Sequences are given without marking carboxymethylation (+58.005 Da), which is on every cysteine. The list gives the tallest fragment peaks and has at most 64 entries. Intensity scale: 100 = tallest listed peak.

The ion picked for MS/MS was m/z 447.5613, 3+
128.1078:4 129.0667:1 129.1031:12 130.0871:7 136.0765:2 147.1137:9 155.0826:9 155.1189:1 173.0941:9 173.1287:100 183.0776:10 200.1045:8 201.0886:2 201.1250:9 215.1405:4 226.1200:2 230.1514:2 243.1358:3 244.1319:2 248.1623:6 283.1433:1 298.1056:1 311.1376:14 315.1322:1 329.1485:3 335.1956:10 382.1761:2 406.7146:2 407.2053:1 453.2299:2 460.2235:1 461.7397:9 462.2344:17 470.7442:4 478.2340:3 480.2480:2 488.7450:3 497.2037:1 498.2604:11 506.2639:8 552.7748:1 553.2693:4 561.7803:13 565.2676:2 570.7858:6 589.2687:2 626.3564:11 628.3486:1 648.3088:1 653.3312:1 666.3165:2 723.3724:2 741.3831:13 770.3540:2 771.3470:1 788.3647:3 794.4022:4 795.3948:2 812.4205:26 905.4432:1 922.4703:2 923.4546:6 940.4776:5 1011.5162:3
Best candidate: SLEAQADKYSTK
Match probability: 0.99
Modified residues: none
Elemental formula: C57H93N15O22
Error: +0.1 ppm
Share of listed intensity explained: 86%
Backbone bonds with an ion: 10 of 11
Protein: Tropomyosin 2 (TPM2, A0A8D0X948)
Observed mass: 1339.662 Da
Order taken from the database: S1-L2
Ions assigned:
147.11 y1
248.16 y2
335.20 y3
498.26 y4
626.36 y5
741.38 y6
812.42 y7
406.71 y7^2
940.48 y8
470.74 y8^2
1011.52 y9
506.26 y9^2
570.79 y10^2
201.13 b2
129.10 y1-H2O
130.09 y1-NH3
230.15 y2-H2O
480.25 y4-H2O
723.37 y6-H2O
795.39 y7-NH3
922.47 y8-H2O
923.45 y8-NH3
461.74 y8-H2O^2
462.23 y8-NH3^2
561.78 y10-H2O^2
173.13 a2
173.09 int. EA-CO
183.08 int. EA-H2O
200.10 int. AQ
201.09 int. EA
215.14 int. LE-CO
243.14 int. LE
244.13 int. DK
311.14 int. EAQ-H2O
315.13 int. QAD
329.15 int. EAQ
478.23 int. ADKY
136.08 Y immonium

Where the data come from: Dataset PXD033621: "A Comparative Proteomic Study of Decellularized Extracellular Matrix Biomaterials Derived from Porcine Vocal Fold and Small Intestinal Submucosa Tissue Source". Derived from Sus scrofa. Recorded for this sample: material: vocal fold; treatment: decellularized. Enzyme: trypsin. Data acquired on Orbitrap Fusion.